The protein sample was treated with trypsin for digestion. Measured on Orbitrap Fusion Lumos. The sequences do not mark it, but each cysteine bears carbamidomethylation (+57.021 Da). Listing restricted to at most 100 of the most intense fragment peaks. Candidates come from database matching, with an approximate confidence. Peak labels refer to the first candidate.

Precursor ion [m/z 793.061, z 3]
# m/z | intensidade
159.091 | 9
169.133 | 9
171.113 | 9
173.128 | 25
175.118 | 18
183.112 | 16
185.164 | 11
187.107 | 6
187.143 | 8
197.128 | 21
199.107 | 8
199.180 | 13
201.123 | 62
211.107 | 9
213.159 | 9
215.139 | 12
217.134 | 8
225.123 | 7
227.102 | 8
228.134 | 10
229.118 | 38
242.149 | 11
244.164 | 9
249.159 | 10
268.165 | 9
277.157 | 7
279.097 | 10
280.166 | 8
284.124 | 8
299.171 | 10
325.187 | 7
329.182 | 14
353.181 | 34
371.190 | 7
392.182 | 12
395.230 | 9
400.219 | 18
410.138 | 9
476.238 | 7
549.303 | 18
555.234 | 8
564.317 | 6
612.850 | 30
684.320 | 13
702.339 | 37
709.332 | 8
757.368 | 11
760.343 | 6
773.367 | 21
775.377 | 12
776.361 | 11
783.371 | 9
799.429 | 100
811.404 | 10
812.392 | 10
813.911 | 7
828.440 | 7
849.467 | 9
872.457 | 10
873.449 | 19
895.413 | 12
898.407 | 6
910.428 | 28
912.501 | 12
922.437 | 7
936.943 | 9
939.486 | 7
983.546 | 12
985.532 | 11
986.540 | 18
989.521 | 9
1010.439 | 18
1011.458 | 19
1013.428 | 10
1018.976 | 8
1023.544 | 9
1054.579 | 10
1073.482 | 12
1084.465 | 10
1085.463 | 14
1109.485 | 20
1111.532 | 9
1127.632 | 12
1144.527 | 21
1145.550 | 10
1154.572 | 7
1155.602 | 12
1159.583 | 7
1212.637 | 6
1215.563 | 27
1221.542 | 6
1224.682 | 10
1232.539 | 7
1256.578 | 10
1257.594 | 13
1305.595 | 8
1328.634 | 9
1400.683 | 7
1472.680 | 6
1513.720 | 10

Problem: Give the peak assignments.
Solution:
  476.24 y4
  773.37 y7
  910.43 y8
  1073.48 y9
  1144.53 y10
  1215.56 y11
  1328.63 y12
  1513.72 y14
  757.37 y14++
  813.91 y15++
  936.94 y17++
  229.12 b2
  329.18 y3-H2O
  684.32 y6-H2O
  211.11 b2-H2O
  1145.55 b10-NH3
  201.12 a2
  299.17 int LNA
  392.18 int IYD
  410.14 int YDM

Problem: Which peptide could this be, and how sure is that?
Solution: EVIYDMLNALAAYHAPEEAEK
ID confidence: 90%
Alternative assignments: none in contention

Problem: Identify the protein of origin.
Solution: E3 ubiquitin-protein ligase HUWE1 (HUWE1, A0A6J2EAX9), residues 1996 to 2016.

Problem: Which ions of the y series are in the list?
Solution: y4, y7, y8, y9, y10, y11, y12, y14, y15 and y17.